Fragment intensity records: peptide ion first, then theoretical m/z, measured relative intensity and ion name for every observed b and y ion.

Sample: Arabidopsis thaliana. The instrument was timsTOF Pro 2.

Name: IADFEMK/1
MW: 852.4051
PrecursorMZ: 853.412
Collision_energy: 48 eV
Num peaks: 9
278.15 62 y2
300.16 100 b3
407.20 73 y3
447.22 52 b4
554.26 59 y4
576.27 77 b5
669.29 60 y5
707.31 37 b6
740.33 24 y6

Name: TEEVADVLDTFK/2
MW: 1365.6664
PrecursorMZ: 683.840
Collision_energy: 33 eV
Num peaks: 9
360.14 94 b3
459.21 65 b4
510.26 19 y4
623.34 95 y5
722.41 50 y6
837.44 97 y7
908.47 89 y8
1007.54 100 y9
1136.58 20 y10

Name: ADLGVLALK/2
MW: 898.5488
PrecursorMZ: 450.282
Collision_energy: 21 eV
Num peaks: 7
300.16 74 b3
444.32 28 y4
456.25 37 b5
543.39 41 y5
600.41 100 y6
713.49 39 y7
828.52 25 y8

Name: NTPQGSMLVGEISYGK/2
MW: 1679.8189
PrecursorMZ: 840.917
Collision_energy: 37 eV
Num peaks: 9
454.23 97 y4
753.38 89 y7
852.45 100 y8
965.53 100 y9
1096.57 77 y10
1114.52 17 b11
1183.60 38 y11
1240.62 52 y12
1368.68 77 y13

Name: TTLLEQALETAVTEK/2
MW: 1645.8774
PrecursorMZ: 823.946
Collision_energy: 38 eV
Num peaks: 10
377.20 77 y3
476.27 45 y4
648.36 94 y6
757.41 86 b7
777.40 100 y7
890.48 84 y8
961.52 46 y9
1089.58 85 y10
1218.62 100 y11
1331.71 91 y12

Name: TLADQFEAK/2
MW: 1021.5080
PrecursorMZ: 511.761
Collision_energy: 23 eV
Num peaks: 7
286.18 70 b3
494.26 82 y4
622.32 58 y5
737.35 44 y6
805.37 73 b7
808.38 100 y7
921.47 41 y8

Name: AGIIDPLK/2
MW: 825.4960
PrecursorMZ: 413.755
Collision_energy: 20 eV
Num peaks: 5
357.25 100 y3
472.28 42 y4
585.36 60 y5
698.44 42 y6
755.47 13 y7

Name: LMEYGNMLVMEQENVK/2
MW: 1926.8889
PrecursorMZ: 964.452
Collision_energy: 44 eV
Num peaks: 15
360.22 63 y3
374.17 100 b3
617.33 95 y5
708.30 79 b6
746.37 72 y6
839.34 54 b7
877.41 7 y7
952.43 70 b8
976.48 81 y8
1051.50 52 b9
1089.56 46 y9
1334.64 46 y11
1391.67 30 y12
1554.73 65 y13
1683.77 44 y14

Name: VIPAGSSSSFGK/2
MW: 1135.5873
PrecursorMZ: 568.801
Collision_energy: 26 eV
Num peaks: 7
204.13 38 y2
525.27 17 y5
612.30 13 y6
699.33 3 y7
756.35 48 y8
827.39 25 y9
924.44 100 y10

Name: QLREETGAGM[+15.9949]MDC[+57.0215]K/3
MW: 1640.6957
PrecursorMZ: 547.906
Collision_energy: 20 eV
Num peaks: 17
307.14 69 y2
379.14 88 y6^2
379.20 94 b6^2
414.66 58 y7^2
422.17 62 y3
471.74 45 b9^2
493.69 60 y9^2
545.25 89 b10^2
553.21 82 y4
656.34 64 b5
700.25 34 y5
748.30 100 b13^2
757.27 42 y6
757.38 64 b6
814.41 63 b7
828.30 39 y7
885.33 67 y8

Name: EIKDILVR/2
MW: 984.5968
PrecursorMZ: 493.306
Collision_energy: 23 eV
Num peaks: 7
274.19 84 y2
387.27 50 y3
500.36 75 y4
599.34 64 b5
615.38 100 y5
712.42 48 b6
743.48 59 y6

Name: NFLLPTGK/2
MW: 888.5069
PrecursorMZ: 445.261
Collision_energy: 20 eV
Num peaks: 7
262.12 53 b2
305.18 63 y3
375.20 80 b3
402.23 83 y4
515.32 60 y5
628.40 100 y6
775.47 36 y7

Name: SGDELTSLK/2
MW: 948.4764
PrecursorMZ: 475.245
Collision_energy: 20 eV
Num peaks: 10
347.23 32 y3
389.13 100 b4
448.28 33 y4
502.21 37 b5
561.36 43 y5
690.29 40 b7
690.40 25 y6
803.38 38 b8
805.43 23 y7
862.45 38 y8